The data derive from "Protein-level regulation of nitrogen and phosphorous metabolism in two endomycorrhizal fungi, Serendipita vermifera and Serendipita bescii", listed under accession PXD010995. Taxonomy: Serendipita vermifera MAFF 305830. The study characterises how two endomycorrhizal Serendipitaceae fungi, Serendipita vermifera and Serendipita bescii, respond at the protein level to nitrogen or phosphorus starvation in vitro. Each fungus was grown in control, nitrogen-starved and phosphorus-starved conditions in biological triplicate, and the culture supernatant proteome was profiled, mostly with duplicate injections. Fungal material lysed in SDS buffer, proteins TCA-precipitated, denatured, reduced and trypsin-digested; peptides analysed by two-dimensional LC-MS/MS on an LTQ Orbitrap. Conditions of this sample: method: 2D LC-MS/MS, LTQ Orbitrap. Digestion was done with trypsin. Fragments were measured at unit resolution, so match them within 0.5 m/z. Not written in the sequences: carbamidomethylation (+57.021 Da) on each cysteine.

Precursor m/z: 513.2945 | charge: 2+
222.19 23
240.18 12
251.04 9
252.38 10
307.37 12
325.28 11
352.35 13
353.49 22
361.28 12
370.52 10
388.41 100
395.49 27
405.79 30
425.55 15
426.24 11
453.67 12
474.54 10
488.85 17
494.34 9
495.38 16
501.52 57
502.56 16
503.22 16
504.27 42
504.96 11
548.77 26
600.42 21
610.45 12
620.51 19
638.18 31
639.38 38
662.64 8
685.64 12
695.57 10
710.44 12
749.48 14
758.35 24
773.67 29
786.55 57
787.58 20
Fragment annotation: 388.41: y4 | 501.52: y5 | 600.42: y6 | 786.55: y7 | 240.18: b2 | 426.24: b3 | 638.18: b5 | 222.19: b2-H2O | 620.51: b5-H2O | 504.27: precursor-H2O++ | 502.56: y5 isotope | 787.58: y7 isotope
ID: (pyro)-QKWVIPSGK
Match probability: 98%
Other contenders: none close
Modified residues: cyclisation to pyroglutamate on the N-terminus; Molecular formula: C49H76N12O12; Precursor error: +3.8 ppm; Matched intensity: 48%; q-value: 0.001; Protein: beta-glucosidase (M408DRAFT_18815, A0A0C3BQT7); Protein positions: 724-732; Observed mass: 1024.574 Da; Order taken from the database: Q1-K2, P6-K9